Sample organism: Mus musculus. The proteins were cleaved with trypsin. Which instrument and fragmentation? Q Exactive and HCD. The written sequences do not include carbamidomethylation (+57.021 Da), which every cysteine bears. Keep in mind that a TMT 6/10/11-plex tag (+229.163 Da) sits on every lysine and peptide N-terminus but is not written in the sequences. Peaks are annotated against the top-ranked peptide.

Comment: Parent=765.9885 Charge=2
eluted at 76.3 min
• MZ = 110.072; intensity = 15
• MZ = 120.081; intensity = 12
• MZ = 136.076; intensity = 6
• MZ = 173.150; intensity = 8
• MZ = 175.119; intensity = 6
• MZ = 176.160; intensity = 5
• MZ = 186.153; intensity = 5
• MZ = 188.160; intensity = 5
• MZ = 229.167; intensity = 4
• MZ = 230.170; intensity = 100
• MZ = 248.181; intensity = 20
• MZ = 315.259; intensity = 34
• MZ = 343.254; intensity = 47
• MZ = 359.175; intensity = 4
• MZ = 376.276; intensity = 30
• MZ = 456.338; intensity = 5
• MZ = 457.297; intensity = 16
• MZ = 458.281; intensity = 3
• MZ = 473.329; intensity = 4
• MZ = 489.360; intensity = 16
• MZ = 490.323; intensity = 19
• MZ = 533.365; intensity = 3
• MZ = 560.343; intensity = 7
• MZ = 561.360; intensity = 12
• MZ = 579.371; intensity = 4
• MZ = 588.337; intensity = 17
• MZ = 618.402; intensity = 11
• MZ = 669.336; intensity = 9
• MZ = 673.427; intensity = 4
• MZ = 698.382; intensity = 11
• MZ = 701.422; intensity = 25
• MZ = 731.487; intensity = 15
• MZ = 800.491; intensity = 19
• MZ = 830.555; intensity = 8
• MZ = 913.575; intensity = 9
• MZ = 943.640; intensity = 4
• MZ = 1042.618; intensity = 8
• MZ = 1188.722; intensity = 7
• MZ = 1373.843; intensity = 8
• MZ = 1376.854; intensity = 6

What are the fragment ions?
mz,ion
376.276,y1+
489.360,y2+
618.402,y3+
731.487,y4+
830.555,y5+
943.640,y6+
1188.722,y8+
343.254,b1+
457.297,b2+
588.337,b3+
701.422,b4+
800.491,b5+
913.575,b6+
1042.618,b7+
315.259,a1+
560.343,a3+
673.427,a4+
359.175,int(NML)
230.170,tag ion

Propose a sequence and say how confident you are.
INMLVIELK [99%]

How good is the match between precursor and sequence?
The m/z should be 765.9883 in theory, so the error is +0.2 ppm.

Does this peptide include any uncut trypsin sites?
No, none.

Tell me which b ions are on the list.
b1, b2, b3, b4, b5, b6 and b7.